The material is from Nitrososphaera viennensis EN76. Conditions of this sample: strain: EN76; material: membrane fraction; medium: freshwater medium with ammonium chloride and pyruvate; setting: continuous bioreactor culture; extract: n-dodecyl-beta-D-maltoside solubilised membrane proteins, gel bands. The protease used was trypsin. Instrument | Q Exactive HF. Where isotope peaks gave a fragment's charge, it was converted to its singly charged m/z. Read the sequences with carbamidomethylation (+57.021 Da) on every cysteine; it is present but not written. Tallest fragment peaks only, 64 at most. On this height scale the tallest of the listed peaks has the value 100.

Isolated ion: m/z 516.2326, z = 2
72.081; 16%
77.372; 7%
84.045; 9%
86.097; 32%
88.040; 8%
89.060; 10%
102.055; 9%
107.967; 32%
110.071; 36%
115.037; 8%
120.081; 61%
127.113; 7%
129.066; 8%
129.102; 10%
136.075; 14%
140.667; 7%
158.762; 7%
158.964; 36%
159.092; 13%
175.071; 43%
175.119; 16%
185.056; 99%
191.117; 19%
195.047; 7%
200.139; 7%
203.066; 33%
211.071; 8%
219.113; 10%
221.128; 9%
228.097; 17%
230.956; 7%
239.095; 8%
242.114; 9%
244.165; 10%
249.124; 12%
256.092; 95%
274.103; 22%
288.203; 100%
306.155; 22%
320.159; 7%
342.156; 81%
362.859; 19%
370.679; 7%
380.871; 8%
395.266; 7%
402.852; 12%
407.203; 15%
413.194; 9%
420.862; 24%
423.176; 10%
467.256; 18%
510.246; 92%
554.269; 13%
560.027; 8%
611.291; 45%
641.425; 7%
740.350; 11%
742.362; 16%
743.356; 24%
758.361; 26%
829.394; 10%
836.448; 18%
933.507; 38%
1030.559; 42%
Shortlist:
1. DSAFTPAHW	0.99
Calculated mass: 1030.4508 Da
Bonds covered: 6 of 8
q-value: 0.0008
Order not shown by the fragments: D1-S2, H8-W9
Peak annotations: y2 342.156, y3 413.194, y4 510.246, y5 611.291, y6 758.361, y7 829.394, b2 203.066, b3 274.103, y6-H2O 740.350, y6-H2O²⁺ 370.679, b2-H2O 185.056, b3-H2O 256.092, a1 88.040, a2 175.071, internal-AF-CO 191.117, internal-AF 219.113, internal-FT-CO 221.128, internal-FT 249.124, internal-PAH 306.155, internal-AFT 320.159, internal-TPAH 407.203, immonium H 110.071, immonium F 120.081, immonium W 159.092